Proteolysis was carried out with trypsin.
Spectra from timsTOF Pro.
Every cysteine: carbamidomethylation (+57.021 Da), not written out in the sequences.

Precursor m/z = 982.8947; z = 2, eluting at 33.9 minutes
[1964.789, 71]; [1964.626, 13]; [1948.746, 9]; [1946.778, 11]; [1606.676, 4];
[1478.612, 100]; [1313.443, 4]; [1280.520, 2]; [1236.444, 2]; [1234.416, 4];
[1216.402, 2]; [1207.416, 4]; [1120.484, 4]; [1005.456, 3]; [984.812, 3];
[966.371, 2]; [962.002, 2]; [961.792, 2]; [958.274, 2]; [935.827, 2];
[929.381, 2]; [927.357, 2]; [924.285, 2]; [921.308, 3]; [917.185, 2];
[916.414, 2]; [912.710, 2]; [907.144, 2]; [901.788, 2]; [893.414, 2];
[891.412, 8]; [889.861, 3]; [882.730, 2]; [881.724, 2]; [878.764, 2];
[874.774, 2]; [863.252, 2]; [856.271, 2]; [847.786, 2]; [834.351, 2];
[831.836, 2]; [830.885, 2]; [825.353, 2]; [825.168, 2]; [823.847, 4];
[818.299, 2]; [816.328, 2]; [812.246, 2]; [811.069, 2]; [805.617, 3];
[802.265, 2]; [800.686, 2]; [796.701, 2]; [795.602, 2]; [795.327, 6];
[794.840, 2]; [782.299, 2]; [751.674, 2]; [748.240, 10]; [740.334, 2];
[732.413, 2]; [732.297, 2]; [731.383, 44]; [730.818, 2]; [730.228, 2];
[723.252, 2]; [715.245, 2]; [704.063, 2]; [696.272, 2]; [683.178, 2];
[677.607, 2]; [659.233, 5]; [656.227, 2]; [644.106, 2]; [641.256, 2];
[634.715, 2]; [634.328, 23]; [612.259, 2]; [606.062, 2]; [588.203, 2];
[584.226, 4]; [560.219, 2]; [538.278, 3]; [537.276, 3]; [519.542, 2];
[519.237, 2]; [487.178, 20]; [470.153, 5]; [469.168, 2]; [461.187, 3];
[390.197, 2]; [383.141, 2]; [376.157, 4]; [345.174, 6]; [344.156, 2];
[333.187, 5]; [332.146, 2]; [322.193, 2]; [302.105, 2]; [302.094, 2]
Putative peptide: DADGQPTCDNCPPGFTGR
Confidence: 99%
Theoretical neutral mass: 1963.7789 Da
Precursor mass error: -2.0 ppm
Matched intensity: 64%
Cleavages seen: 13 of 17
Observed mass: 1963.775 Da
Labelled peaks: b3 302.094, y3 333.187, b5-H2O 469.168, b5-NH3 470.153, b5 487.178, y5 537.276, b6 584.226, internal-PTCDN 588.203, y6 634.328, y7 731.383, internal-PTCDNC 748.240, y14-H2O 2+ 794.840, y14-NH3 2+ 795.327, y15-NH3 2+ 823.847, y16 2+ 889.861, y8 891.412, y9 1005.456, y10 1120.484, b11-H2O 1216.402, b11 1234.416, y11 1280.520, b12-H2O 1313.443, y13 1478.612, y14 1606.676, p 1964.789